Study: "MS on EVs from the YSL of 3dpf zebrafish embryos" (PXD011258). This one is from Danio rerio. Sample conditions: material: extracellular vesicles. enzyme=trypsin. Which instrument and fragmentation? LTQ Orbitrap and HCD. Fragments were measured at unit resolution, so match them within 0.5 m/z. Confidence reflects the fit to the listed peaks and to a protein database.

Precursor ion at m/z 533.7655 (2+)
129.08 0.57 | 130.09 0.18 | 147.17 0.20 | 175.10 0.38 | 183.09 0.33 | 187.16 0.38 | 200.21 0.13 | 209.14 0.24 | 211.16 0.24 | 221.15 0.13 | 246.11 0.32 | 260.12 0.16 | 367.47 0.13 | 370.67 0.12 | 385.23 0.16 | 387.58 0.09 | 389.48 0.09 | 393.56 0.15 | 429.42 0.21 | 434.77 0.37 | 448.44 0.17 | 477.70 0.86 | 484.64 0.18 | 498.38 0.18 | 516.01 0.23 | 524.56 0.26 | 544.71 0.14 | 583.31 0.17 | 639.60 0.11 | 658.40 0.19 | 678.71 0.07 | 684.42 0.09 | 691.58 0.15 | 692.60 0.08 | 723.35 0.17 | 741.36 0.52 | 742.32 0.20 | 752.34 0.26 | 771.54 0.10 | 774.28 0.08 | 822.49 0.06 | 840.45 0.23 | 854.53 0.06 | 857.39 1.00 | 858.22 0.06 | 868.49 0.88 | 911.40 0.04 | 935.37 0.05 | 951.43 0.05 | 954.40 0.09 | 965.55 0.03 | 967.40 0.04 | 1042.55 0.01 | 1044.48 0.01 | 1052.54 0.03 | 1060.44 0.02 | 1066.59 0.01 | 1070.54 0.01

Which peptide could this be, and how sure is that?
EPVGTC[+57.0215]YLK (confidence 99%)

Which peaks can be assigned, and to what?
| m/z | ion |
|---|---|
| 147.17 | y(1) |
| 260.12 | y(2) |
| 583.31 | y(4) |
| 684.42 | y(5) |
| 741.36 | y(6) |
| 840.45 | y(7) |
| 129.08 | y(1)-H2O |
| 723.35 | y(6)-H2O |
| 822.49 | y(7)-H2O |
| 209.14 | b(2)-H2O |
| 742.32 | y(6) 13C |

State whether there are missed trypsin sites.
No site was missed.

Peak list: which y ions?
y1, y2, y4, y5, y6 and y7.

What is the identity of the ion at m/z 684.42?
The peak at m/z 684.42 is y(5): the last 5 residues (TCYLK), charge 1+.

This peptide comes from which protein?
Integrin alpha V (itgav, Q3LTM3), residues 149 to 157.